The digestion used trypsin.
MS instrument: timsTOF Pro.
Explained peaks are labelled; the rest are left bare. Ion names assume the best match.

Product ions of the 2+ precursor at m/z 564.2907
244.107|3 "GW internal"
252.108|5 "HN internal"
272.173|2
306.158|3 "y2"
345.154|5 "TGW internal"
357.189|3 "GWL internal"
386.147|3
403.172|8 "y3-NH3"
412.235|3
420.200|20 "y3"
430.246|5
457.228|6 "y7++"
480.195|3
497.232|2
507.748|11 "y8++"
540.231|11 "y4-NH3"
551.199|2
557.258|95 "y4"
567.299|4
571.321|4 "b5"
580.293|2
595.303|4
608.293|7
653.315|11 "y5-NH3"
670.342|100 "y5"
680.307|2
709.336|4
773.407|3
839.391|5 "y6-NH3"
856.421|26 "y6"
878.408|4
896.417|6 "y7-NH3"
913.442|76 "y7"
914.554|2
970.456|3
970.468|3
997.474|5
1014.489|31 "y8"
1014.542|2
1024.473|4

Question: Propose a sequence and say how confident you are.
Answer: LTGWLHNMR (confidence 99%)

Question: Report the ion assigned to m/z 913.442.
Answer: The peak at m/z 913.442 belongs to y7, i.e. the last 7 residues (GWLHNMR), charge 1+.

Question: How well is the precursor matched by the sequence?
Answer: The theoretical value, m/z 564.2926, yields a relative error of -3.3 ppm.